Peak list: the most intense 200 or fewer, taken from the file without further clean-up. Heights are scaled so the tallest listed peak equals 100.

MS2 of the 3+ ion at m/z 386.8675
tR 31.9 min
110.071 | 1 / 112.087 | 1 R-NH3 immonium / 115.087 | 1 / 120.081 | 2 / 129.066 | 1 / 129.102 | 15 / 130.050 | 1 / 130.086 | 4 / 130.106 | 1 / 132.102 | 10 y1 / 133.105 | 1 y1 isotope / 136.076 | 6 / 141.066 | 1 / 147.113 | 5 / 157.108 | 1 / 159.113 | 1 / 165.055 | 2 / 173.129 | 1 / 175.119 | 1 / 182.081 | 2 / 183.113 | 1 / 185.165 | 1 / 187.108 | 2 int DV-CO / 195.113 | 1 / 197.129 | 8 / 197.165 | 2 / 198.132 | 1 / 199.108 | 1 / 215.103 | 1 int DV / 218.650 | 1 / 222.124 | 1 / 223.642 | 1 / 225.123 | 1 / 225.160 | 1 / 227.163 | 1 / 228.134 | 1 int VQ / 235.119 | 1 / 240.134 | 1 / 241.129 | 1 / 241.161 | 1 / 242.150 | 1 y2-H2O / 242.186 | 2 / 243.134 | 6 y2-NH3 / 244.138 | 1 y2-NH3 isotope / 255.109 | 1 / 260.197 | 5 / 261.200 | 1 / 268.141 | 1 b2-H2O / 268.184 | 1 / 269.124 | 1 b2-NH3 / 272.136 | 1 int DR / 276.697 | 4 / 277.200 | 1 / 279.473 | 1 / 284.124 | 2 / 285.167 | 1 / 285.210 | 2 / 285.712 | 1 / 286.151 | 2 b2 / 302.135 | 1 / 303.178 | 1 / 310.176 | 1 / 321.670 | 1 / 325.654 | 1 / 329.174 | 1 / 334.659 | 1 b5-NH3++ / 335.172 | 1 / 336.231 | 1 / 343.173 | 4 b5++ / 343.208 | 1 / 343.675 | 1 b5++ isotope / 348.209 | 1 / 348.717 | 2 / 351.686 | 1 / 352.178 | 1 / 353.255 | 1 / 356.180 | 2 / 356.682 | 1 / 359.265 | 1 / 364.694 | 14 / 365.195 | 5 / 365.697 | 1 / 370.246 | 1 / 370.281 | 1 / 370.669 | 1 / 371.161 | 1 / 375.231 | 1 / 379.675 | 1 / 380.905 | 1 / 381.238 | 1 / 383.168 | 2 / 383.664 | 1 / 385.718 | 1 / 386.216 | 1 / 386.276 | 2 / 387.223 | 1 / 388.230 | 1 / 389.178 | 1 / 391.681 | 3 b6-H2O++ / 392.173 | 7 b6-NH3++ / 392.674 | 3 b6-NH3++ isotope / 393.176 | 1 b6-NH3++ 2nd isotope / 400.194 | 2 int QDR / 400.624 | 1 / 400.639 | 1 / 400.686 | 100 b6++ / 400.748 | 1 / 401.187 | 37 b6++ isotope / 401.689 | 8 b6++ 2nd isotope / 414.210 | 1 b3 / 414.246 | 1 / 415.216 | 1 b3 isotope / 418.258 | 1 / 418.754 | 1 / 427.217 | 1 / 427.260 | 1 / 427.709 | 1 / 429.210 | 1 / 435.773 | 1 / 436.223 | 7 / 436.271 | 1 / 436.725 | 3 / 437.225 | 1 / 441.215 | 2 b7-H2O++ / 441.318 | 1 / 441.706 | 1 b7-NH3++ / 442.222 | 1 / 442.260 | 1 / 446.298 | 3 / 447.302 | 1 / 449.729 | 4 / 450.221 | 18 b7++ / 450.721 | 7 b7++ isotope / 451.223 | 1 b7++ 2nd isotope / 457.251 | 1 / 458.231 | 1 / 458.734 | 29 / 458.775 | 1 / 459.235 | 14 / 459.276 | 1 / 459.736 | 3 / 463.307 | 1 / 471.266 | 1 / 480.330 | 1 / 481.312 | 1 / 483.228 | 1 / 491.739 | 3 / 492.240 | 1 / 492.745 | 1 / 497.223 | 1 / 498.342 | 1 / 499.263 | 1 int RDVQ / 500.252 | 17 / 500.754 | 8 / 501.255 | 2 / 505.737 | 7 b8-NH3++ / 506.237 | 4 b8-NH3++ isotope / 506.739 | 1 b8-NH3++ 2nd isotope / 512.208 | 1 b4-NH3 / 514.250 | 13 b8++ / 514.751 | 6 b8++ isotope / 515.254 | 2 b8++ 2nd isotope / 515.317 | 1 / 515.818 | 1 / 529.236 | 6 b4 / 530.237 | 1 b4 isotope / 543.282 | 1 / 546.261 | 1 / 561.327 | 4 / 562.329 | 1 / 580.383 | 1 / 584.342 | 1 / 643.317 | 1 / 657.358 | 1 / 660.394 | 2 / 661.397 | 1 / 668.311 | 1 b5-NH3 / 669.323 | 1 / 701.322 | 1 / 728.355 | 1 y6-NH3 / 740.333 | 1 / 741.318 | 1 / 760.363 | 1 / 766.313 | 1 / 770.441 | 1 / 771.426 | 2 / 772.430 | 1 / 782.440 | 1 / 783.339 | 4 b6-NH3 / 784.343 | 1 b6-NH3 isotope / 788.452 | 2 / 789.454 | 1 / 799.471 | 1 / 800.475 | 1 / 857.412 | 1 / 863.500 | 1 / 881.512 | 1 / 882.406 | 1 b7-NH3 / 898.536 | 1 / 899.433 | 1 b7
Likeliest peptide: REQDRDVQL
ID confidence: 0.99
Modifications: none
Calculated mass: 1157.5789 Da
Error: +1.5 ppm
Bond coverage: 7 of 8
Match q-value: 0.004

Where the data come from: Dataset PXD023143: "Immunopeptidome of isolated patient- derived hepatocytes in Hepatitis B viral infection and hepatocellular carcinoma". Species sampled: Homo sapiens. The sample: extract: HLA-I bound peptides (immunoprecipitation). Enzyme field: none; sample not digested. Mass spectrometer Orbitrap Fusion Lumos, fragmentation HCD.